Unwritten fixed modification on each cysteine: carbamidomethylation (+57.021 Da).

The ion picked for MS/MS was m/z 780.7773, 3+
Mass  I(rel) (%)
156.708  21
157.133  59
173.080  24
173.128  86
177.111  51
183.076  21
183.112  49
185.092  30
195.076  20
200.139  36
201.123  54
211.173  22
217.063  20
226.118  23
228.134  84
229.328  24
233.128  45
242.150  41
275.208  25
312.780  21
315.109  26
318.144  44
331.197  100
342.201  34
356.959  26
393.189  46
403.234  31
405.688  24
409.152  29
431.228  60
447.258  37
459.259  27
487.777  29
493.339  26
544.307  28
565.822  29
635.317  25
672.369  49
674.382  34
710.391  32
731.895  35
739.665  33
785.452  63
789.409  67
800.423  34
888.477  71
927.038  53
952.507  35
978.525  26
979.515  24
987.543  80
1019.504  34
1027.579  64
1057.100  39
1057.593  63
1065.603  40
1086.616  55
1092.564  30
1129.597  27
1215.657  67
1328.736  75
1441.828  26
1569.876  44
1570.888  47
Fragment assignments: 275.208 y2 +KK, 447.258 y4 +GD, 674.382 y6 +NI, 789.409 y7 +D, 888.477 y8 +V, 987.543 y9 +V, 1086.616 y10 +V, 1215.657 y11 +E, 1328.736 y12 +L, 1441.828 y13 +I, 1569.876 y14 +Q, 785.452 y14++, 927.038 y17++ +GLI, 1057.100 y19++ +PY, 228.134 b2 +IN, 200.139 a2, 318.144 int. PYG, 342.201 int. LEV, 431.228 int. PYGL, 672.369 int. PYGLIQ, 1057.593 y19++ isotope, 1570.888 y14 isotope
Potential peptides:
- INPYGLIQILEVVVDNIGDKK	99%
Intensity explained: 44%; Source protein: 26S proteasome non-ATPase regulatory subunit 13 (Rpn9, Q7KMP8)

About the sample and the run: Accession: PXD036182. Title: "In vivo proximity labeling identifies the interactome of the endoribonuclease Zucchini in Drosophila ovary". Origin (species): Drosophila melanogaster. Recorded for this sample: material: ovary; extract: streptavidin-enriched biotinylated peptides. Digested with trypsin. MS2 spectra: HCD, acquired on Orbitrap Eclipse.